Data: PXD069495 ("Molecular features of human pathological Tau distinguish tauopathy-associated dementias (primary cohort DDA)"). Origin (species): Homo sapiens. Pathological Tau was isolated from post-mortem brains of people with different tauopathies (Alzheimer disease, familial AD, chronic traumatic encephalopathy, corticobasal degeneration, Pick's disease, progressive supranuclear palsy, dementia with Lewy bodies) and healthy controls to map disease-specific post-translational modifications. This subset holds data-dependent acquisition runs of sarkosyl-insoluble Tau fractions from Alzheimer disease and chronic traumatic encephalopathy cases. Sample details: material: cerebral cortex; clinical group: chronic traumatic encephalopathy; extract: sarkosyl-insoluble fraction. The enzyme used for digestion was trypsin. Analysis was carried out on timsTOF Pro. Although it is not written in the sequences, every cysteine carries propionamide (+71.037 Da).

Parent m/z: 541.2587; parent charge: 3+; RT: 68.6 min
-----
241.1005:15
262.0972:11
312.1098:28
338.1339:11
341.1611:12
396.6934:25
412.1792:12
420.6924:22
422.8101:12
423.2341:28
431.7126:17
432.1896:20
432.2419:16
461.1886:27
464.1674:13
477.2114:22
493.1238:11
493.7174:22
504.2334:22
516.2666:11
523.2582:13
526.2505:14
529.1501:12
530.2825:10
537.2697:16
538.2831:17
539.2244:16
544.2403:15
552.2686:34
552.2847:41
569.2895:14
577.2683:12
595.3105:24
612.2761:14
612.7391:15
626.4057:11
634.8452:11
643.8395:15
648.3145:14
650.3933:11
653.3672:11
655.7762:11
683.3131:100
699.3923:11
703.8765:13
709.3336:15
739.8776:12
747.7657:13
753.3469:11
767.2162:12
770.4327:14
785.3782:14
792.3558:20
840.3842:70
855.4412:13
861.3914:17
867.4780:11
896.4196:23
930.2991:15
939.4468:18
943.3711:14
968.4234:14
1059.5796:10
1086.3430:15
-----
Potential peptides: {"CHLLGMNVMEFTR": "firm, 99%"}
Modified residues: only the fixed ones
Chemical formula: C69H112N20O19S3
Explained intensity: 33%
Bond coverage: 8 of 12
Neutral mass: 1620.754 Da
Order not shown by the fragments: C1-H2, F11-R13
Matched peaks:
-----
241.1005:15 "unassigned"
262.0972:11 "unassigned"
312.1098:28 "b2"
338.1339:11 "unassigned"
341.1611:12 "unassigned"
396.6934:25 "unassigned"
412.1792:12 "b7-NH3++"
420.6924:22 "b7++"
422.8101:12 "unassigned"
423.2341:28 "y3"
431.7126:17 "unassigned"
432.1896:20 "unassigned"
432.2419:16 "unassigned"
461.1886:27 "unassigned"
464.1674:13 "unassigned"
477.2114:22 "unassigned"
493.1238:11 "unassigned"
493.7174:22 "unassigned"
504.2334:22 "unassigned"
516.2666:11 "unassigned"
523.2582:13 "unassigned"
526.2505:14 "unassigned"
529.1501:12 "unassigned"
530.2825:10 "unassigned"
537.2697:16 "unassigned"
538.2831:17 "b4"
539.2244:16 "unassigned"
544.2403:15 "unassigned"
552.2686:34 "unassigned"
552.2847:41 "y4"
569.2895:14 "unassigned"
577.2683:12 "unassigned"
595.3105:24 "b5"
612.2761:14 "unassigned"
612.7391:15 "unassigned"
626.4057:11 "unassigned"
634.8452:11 "unassigned"
643.8395:15 "unassigned"
648.3145:14 "unassigned"
650.3933:11 "unassigned"
653.3672:11 "unassigned"
655.7762:11 "unassigned"
683.3131:100 "y5"
699.3923:11 "unassigned"
703.8765:13 "unassigned"
709.3336:15 "unassigned"
739.8776:12 "unassigned"
747.7657:13 "unassigned"
753.3469:11 "unassigned"
767.2162:12 "unassigned"
770.4327:14 "unassigned"
785.3782:14 "unassigned"
792.3558:20 "unassigned"
840.3842:70 "b7"
855.4412:13 "unassigned"
861.3914:17 "unassigned"
867.4780:11 "unassigned"
896.4196:23 "y7"
930.2991:15 "unassigned"
939.4468:18 "b8"
943.3711:14 "unassigned"
968.4234:14 "unassigned"
1059.5796:10 "unassigned"
1086.3430:15 "unassigned"
-----